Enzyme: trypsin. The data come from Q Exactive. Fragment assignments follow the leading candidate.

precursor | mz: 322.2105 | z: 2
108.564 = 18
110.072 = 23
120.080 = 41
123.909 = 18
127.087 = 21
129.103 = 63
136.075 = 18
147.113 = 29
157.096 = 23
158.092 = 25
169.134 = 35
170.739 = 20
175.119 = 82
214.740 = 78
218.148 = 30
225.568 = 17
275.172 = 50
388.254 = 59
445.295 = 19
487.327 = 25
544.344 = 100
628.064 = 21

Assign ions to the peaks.
147.113 y1, 218.148 y2, 275.172 y3, 388.254 y4, 487.327 y5, 544.344 y6, 157.096 b2, 129.103 a2

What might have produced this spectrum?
{"VGVLGAK": 0.99}